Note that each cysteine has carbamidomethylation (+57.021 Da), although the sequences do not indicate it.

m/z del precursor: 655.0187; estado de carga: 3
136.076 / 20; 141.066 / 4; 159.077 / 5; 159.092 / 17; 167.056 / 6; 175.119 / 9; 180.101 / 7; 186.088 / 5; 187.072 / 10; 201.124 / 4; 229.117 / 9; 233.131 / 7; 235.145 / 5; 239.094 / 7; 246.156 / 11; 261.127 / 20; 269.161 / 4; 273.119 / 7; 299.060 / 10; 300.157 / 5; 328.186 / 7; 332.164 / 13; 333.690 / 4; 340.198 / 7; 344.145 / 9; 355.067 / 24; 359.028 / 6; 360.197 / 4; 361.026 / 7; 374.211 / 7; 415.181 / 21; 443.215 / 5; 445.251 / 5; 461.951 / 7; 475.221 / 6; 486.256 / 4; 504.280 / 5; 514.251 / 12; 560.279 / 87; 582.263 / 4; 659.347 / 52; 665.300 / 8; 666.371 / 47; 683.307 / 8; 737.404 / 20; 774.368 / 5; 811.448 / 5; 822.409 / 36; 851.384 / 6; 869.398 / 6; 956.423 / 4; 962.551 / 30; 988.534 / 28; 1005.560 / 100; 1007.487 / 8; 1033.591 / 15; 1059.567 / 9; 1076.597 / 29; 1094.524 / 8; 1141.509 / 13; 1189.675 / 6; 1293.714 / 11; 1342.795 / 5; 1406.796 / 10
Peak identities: 175.119 y1+, 666.371 y6+, 333.690 y6++, 737.404 y7+, 1005.560 y9+, 1076.597 y10+, 1189.675 y11+, 187.072 b2+, 300.157 b3+, 415.181 b4+, 514.251 b5+, 774.368 b7+, 360.197 y7-H2O++, 988.534 y9-NH3+, 1059.567 y10-NH3+, 159.077 a2+, 486.256 a5+, 328.186 LDV internal, 332.164 M[+15.9949]IA internal, 340.198 APK[+43.0058] internal, 344.145 DLD internal, 374.211 IM[+15.9949]I internal, 443.215 DLDV internal, 445.251 IM[+15.9949]IA internal, 475.221 DVIM[+15.9949] internal
Possible sequences:
  ADLDVIM[+15.9949]IAPK[+43.0058]APGHTVR (high)
Calculated mass: 1962.0357 Da
Intensity explained: 43%
Bonds covered: 10 of 17
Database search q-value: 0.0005
From protein: Ketol-acid reductoisomerase (NADP(+)) (ilvC, Q9HVA2)
Protein's organism: Pseudomonas aeruginosa
Measured neutral mass: 1962.034 Da
Residues the ladder does not order: A1-D2, I6-M7, P10-K11, P13-V17

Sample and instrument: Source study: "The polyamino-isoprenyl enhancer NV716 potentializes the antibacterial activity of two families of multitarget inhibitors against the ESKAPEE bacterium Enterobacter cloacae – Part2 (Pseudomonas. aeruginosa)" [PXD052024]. The sample was taken from Pseudomonas aeruginosa BWHPSA046. Recorded for this sample: strain: PAO1; material: total cell lysate; extract: streptavidin enrichment of desthiobiotin-clicked proteins. Digestion enzyme: trypsin. Instrument for these spectra: Q Exactive Plus. Charge deconvolution was applied to those fragments whose charge was readable.